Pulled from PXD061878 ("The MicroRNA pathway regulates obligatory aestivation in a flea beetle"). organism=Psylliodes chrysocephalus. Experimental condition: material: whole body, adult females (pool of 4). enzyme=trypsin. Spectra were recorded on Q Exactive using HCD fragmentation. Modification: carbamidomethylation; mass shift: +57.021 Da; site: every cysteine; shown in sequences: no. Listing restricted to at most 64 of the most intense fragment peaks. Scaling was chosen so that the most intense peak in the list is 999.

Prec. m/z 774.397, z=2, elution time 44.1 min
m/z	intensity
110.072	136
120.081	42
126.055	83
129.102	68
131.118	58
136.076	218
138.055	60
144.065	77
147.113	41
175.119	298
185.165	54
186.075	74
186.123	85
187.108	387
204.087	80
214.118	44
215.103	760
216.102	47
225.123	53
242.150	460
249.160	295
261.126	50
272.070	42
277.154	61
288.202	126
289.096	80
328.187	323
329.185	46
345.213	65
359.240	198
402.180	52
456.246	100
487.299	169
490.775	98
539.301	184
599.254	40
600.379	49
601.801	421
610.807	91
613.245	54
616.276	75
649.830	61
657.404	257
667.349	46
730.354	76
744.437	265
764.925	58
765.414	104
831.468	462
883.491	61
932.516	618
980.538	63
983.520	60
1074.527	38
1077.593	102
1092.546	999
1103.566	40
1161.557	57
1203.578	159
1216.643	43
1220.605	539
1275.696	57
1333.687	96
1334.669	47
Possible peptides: {"DVIQCTSSGLQAIR": 0.99}
Modifications: only the fixed ones; Chemical formula: C63H110N20O23S; Calculated monoisotopic mass: 1546.7773 Da; Intensity explained: 71%; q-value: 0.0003; From protein: Chitin-binding type-2 domain-containing protein (PSYICH_LOCUS423, A0A9P0G6B8); Protein positions: 61-74; Observed mass: 1546.779 Da; Stretches of unproven order: D1-V2
Identified fragments: 175.119 = y1, 187.108 = a2, 215.103 = b2, 242.150 = int IQ, 288.202 = y2, 289.096 = int QC, 328.187 = b3, 359.240 = y3, 402.180 = int IQC, 456.246 = b4, 487.299 = y4, 599.254 = b5-NH3, 600.379 = y5, 601.801 = y11-H2O++, 610.807 = y11++, 616.276 = b5, 657.404 = y6, 667.349 = y12++, 744.437 = y7, 831.468 = y8, 932.516 = y9, 1074.527 = y10-H2O, 1092.546 = y10, 1203.578 = y11-NH3, 1220.605 = y11, 1333.687 = y12